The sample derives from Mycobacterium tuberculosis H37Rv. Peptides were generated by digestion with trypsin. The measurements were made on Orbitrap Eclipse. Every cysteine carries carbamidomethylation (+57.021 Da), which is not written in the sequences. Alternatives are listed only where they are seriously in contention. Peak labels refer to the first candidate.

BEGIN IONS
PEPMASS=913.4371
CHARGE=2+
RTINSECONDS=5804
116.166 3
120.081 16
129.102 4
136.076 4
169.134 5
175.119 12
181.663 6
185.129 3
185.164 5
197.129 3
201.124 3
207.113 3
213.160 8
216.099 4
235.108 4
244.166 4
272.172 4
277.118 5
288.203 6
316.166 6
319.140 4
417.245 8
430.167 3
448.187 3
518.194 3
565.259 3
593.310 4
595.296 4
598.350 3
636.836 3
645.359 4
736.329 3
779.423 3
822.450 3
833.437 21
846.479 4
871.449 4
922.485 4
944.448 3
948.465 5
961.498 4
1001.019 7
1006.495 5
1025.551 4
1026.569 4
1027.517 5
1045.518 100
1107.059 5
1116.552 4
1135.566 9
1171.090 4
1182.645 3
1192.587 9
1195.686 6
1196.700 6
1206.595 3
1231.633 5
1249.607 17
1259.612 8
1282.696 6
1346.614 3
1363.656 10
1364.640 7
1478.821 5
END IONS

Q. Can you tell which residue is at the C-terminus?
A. The residue is arginine (R).

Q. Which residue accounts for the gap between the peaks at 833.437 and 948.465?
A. Gap 115.028: aspartate (D), residue mass 115.027.

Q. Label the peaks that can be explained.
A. y_1 +R 175.119, y_2 +L 288.203, y_3 +E 417.245, y_5 +LD 645.359, y_7 +ST 833.437, y_8 +D 948.465, y_9 +P 1045.518, y_10 +F 1192.587, y_11 +G 1249.607, y_12 +N 1363.656, y_9-H2O 1027.517, y_12-NH3 1346.614, b_3-H2O 316.166, internal SF-CO 207.113, internal SF 235.108, internal FE 277.118, internal NGF 319.140, internal FENG 448.187, imm(F) 120.081

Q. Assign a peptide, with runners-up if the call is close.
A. VSFENGFPDSTLDELR
ID confidence: almost certain
Likely interfering peptide: VRDTNTGAETTLPVTGVFVAIGHEPR (3+), giving y_2 272.172, y_5 595.296, y_7 779.423, b_9 944.448, y_9 1025.551, y_12 1282.696, y_14 1478.821